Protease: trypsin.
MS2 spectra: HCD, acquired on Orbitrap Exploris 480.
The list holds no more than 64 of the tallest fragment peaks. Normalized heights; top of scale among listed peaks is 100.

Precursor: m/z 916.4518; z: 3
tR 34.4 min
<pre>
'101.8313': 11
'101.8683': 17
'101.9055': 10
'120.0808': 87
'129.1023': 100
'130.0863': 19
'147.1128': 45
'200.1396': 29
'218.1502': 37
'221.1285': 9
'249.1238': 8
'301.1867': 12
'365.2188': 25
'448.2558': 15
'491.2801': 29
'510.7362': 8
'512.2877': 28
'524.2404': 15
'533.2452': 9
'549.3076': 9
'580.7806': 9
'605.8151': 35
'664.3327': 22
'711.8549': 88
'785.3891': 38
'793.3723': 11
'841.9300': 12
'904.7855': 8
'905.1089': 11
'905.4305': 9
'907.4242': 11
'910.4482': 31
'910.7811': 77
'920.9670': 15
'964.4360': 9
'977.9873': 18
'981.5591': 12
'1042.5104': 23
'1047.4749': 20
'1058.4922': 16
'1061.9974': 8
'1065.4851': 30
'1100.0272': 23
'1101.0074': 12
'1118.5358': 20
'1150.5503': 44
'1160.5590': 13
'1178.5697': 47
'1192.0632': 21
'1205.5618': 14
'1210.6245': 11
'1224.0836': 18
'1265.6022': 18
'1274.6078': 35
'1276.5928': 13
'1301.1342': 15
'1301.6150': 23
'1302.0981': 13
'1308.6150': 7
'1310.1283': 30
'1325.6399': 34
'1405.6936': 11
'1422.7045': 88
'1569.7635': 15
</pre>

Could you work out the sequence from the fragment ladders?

The precursor has m/z 916.4518 and charge 3+, which gives a neutral mass of 2746.334 Da.

Beginning at water plus a proton (19.018), read the y ions from the C-terminus:
y1 147.1128: +128.0950 = K
y2 218.1502: +71.0374 = A
y3 365.2188: +147.0686 = F
y4 512.2877: +147.0689 = F
y(n) 981.5591: +469.2714 = an unassigned stretch
y(n) 1210.6245: +229.0654 = a gap that may be D + N (this step gives no order)
y(n) 1569.7635: +359.1390 = an unassigned stretch
Gap from the last y ion to MH+: 1177.58 = an unassigned stretch

b series, read from the N-terminus, starting from a proton (1.007):
b2 200.1396: +199.1323 = a gap that may be A + K (this step gives no order)
b3 301.1867: +101.0471 = T
b4 448.2558: +147.0691 = F
b5 549.3076: +101.0518 = T
b6 664.3327: +115.0251 = D
b7 793.3723: +129.0396 = E
b8 907.4242: +114.0519 = N
b9 964.4360: +57.0118 = G
b10 1065.4851: +101.0491 = T
b11 1178.5697: +113.0846 = L/I
b12 1325.6399: +147.0702 = F
b13 1422.7045: +97.0646 = P

The complement of y 1210.6245 lies 115.02 from b 1422.7045: D

Result: (199.1323 Da)TFTDENGTLFPD(229.0654 Da)(469.2714 Da)FFAK, incomplete where a mass is shown. L is written for L/I.

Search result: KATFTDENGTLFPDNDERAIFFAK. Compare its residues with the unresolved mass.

199.1323: KA, 199.132 by calculation
229.0654: ND, 229.070 by calculation
469.2714: ERAI, 469.265 by calculation
Calculated mass 2746.324 Da; observed 2746.334 Da.

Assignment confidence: 99%
Identified fragments:
| m/z | ion |
|---|---|
| 120.08 | immonium F |
| 129.10 | y1-H2O |
| 130.09 | y1-NH3 |
| 147.11 | y1 |
| 200.14 | b2 |
| 218.15 | y2 |
| 221.13 | internal TF-CO |
| 249.12 | internal TF |
| 301.19 | b3 |
| 365.22 | y3 |
| 448.26 | b4 |
| 491.28 | y8²⁺ |
| 512.29 | y4 |
| 524.24 | b10-H2O²⁺ |
| 533.25 | b10²⁺ |
| 549.31 | b5 |
| 580.78 | b11-H2O²⁺ |
| 605.82 | y10²⁺ |
| 664.33 | b6 |
| 711.85 | b13²⁺ |
| 785.39 | y13²⁺ |
| 793.37 | b7 |
| 841.93 | y14²⁺ |
| 907.42 | b8 |
| 910.45 | precursor-H2O³⁺ |
| 910.78 | precursor-NH3³⁺ |
| 920.97 | y16²⁺ |
| 964.44 | b9 |
| 977.99 | y17²⁺ |
| 981.56 | y8 |
| 1042.51 | y18²⁺ |
| 1047.47 | b10-H2O |
| 1062.00 | b19²⁺ |
| 1065.49 | b10 |
| 1100.03 | y19²⁺ |
| 1118.54 | b20²⁺ |
| 1150.55 | y20²⁺ |
| 1160.56 | b11-H2O |
| 1178.57 | b11 |
| 1192.06 | b21²⁺ |
| 1210.62 | y10 |
| 1224.08 | y21²⁺ |
| 1265.60 | b22²⁺ |
| 1274.61 | y22²⁺ |
| 1301.13 | b23²⁺ |
| 1301.62 | y23-NH3²⁺ |
| 1308.62 | b12-NH3 |
| 1310.13 | y23²⁺ |
| 1325.64 | b12 |
| 1405.69 | y12-NH3 |
| 1422.70 | b13 |
| 1569.76 | y13 |